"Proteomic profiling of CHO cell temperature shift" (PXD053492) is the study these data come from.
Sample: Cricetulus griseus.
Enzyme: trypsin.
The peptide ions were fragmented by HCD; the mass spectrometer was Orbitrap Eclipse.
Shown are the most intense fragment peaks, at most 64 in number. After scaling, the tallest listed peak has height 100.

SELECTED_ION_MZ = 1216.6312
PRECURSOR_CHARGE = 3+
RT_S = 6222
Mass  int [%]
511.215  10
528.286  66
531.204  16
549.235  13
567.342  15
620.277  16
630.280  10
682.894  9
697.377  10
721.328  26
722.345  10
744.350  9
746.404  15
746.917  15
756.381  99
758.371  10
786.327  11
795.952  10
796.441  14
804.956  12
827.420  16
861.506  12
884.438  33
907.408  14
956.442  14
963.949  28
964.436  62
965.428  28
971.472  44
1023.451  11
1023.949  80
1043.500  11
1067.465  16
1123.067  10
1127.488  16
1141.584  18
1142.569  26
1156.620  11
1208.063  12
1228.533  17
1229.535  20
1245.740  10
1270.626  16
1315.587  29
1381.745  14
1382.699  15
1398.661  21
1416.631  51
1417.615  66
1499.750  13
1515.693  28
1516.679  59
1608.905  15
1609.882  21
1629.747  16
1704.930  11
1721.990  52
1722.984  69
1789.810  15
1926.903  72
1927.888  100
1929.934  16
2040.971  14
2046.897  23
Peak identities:
m/z 528.286: y6
m/z 756.381: y8 +PM
m/z 827.420: y9 +A
m/z 884.438: y10 +G
m/z 971.472: y11 +S
m/z 1141.584: y13 +GL
m/z 1270.626: y14 +E
m/z 1398.661: y15 +Q
m/z 1499.750: y16 +T
m/z 1926.903: y20
m/z 963.949: y20++
m/z 567.342: b5
m/z 1245.740: b12
m/z 1608.905: b15 +YTV
m/z 804.956: b15++
m/z 1721.990: b16 +I
m/z 861.506: b16++
m/z 1382.699: b26++
m/z 746.404: b14-H2O++
m/z 746.917: b14-NH3++
m/z 795.952: b15-H2O++
m/z 796.441: b15-NH3++
m/z 1704.930: b16-NH3
m/z 1722.984: b16 M+1
ID: VKIPEPPVQASVYTVIPDSQTQEGLSGAPMPGAAGR
Estimated confidence: fairly high
Modifications: none
Precursor error: +1.4 ppm
Share of listed intensity explained: 42%
Cleavages seen: 13 of 35
Neutral mass: 3646.872 Da
Stretches of unproven order: V1-E5, P6-V12, Y13-V15, P17-Q20, G24-L25, P29-M30, P31-R36
Probably co-isolated: LVSSPC[Carbamidomethyl]C[Carbamidomethyl]IVTSTYGWTANMER (2+, m/z 1216.56): y6 721.328, y7 907.408, y8 964.436, y9 1127.488, y12 1416.631, y13 1515.693